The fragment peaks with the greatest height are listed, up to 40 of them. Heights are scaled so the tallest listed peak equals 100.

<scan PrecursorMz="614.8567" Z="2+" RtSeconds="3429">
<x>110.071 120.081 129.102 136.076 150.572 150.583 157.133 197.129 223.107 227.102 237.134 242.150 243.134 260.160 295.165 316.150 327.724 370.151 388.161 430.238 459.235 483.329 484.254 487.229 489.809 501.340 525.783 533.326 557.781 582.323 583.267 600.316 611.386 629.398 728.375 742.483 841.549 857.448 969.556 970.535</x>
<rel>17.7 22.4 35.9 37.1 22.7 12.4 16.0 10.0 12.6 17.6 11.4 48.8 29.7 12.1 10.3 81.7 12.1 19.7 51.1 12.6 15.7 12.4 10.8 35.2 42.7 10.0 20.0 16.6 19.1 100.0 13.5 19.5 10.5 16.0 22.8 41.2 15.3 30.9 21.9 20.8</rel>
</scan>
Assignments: imm(H) (110.071) | imm(Y) (136.076) | a2 (223.107) | int. HV (237.134) | y2-H2O (242.150) | y2-NH3 (243.134) | y2 (260.160) | b3-H2O (370.151) | b3 (388.161) | a4 (459.235) | y4-H2O (483.329) | b4 (487.229) | y8++ (489.809) | y4 (501.340) | y9++ (533.326) | b5 (600.316) | y5 (629.398) | b6 (728.375) | y6 (742.483) | y7 (841.549) | b8 (969.556)
Candidate peptides:
  YSHVIQKLQL (confidence 0.99)
Modified residues: none
Formula: C57H93N15O15
Theoretical neutral mass: 1227.6976 Da
Precursor mass error: +1.0 ppm
Intensity explained: 52%
Backbone bonds with an ion: 7 of 9

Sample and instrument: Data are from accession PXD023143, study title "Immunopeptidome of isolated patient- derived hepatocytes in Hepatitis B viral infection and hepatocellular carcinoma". Organism: Homo sapiens. Experimental condition: extract: HLA-I bound peptides (immunoprecipitation). Keep in mind that nobody digested this sample with a protease before measuring it. Mass spectrometer: Orbitrap Fusion Lumos. Fragmentation method: HCD.